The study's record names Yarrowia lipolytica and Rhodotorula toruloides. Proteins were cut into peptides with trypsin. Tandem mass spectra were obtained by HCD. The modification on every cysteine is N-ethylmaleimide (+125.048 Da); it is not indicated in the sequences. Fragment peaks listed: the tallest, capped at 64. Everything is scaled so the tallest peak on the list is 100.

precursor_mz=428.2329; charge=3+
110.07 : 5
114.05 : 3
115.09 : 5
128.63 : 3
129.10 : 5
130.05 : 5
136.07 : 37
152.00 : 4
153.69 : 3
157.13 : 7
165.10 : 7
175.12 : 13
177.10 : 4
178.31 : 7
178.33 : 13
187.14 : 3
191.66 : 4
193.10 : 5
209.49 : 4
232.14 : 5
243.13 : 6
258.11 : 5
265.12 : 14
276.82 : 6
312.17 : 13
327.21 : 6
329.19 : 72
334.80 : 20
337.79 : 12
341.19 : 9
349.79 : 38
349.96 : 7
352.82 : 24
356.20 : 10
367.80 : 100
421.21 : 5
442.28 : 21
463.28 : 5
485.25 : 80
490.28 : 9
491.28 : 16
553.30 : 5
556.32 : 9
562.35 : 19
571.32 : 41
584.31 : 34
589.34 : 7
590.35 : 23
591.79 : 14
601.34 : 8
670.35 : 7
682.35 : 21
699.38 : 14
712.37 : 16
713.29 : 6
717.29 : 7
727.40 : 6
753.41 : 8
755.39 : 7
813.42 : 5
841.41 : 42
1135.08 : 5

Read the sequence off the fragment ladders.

The neutral mass is 1281.677 Da for the 3+ precursor at m/z 428.2329.

y-ion ladder, read starting at the C-terminus, from H2O plus a proton (19.018):
y1 175.12: +156.10 = R
y2 232.14: +57.02 = G
y3 329.19: +97.05 = P
y4 442.28: +113.09 = L/I
y5 571.32: +129.04 = E
y6 699.38: +128.06 = Q
Gap from the last y ion to MH+: 583.30 = residues not identified by this step

b ions read from the N-terminal end; the starting point is a proton (1.007):
b? 356.20: +355.19 = residues not identified by this step
b? 485.25: +129.05 = E
b? 584.31: +99.06 = V
b? 712.37: +128.06 = Q
b? 841.41: +129.04 = E

These steps get as far as <gap 355.19>EVQELPGR, leaving the gaps open. Read L as L or I.

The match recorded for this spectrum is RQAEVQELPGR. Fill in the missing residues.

RQA weighs 355.197, for the gap of 355.19.
Its calculated mass is 1281.679 Da, and the precursor gives 1281.677.

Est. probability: 99%
Fragment ions: 165.10 (y3++), 175.12 (y1), 232.14 (y2), 243.13 (b4++), 312.17 (y3-NH3), 329.19 (y3), 341.19 (y6-H2O++), 356.20 (b3), 421.21 (b7++), 442.28 (y4), 485.25 (b4), 553.30 (y5-H2O), 556.32 (a5), 571.32 (y5), 584.31 (b5), 682.35 (y6-NH3), 699.38 (y6), 712.37 (b6), 813.42 (a7), 841.41 (b7)